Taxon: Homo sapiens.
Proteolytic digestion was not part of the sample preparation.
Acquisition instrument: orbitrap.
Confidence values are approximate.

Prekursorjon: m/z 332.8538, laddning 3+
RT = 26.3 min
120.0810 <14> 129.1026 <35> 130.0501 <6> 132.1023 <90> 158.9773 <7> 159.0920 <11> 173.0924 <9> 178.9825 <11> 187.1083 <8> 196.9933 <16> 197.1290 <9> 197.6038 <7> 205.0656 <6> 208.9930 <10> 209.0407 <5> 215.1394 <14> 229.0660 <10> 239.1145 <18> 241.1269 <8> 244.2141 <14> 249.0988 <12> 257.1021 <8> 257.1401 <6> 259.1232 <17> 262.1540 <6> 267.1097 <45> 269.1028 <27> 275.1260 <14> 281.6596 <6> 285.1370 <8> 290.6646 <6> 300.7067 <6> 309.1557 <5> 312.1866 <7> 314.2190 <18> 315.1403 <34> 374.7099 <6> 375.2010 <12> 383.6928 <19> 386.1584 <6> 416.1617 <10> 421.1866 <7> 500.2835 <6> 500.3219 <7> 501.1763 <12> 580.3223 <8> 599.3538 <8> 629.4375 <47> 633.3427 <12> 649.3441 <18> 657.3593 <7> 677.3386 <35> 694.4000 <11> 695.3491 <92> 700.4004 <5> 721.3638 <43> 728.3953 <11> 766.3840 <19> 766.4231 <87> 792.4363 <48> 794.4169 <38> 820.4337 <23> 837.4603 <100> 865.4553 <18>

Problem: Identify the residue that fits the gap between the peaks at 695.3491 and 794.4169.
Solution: The residue matching the gap of 99.0678 is valine (V), residue mass 99.0684.

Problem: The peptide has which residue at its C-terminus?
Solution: L/I, leucine or isoleucine.

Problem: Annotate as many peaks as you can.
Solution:
y1 132.1023
a2 239.1145
b2-H2O 249.0988
b4²⁺ 262.1540
b2 267.1097
b5-H2O²⁺ 281.6596
b5²⁺ 290.6646
internal KKG 314.2190
b5 580.3223
b6-H2O 677.3386
b6 695.3491
a7 766.4231
b7 794.4169
a8 837.4603
b8 865.4553

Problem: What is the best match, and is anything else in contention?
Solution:
  HEKKGDVAL (confidence 99%)

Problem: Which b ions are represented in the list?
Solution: b2, b4, b5, b6, b7 and b8.